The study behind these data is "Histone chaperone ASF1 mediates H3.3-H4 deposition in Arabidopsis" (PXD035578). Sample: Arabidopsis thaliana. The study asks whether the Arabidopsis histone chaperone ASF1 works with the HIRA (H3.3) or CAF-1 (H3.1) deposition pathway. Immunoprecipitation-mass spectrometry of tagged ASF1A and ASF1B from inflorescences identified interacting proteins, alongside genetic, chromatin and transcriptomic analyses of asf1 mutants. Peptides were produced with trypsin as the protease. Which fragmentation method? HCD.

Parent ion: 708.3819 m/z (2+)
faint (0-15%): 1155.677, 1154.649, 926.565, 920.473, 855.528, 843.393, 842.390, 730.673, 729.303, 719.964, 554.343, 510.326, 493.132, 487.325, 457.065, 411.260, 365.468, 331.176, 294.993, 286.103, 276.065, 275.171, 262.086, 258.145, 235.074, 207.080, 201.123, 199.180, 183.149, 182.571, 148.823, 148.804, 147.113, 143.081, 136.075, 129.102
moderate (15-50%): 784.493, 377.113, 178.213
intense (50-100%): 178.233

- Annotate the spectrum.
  [(129.102, "y1-H2O"), (147.113, "y1"), (258.145, "y2-NH3"), (262.086, "b2"), (275.171, "y2"), (377.113, "b3"), (411.260, "PTVL internal"), (487.325, "y4"), (510.326, "PTVLV internal"), (784.493, "y7"), (855.528, "y8"), (926.565, "y9")]

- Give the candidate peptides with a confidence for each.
  TC(cam)DLAAPTVLVQK (confidence 0.99)

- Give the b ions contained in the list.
  b2 and b3.

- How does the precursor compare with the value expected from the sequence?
  Computed m/z 708.3818, giving +0.2 ppm error.

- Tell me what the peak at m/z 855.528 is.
  m/z 855.528 is assigned as y8, that is, the last 8 residues (APTVLVQK), charge 1+.

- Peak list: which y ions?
  y1, y2, y4, y7, y8 and y9.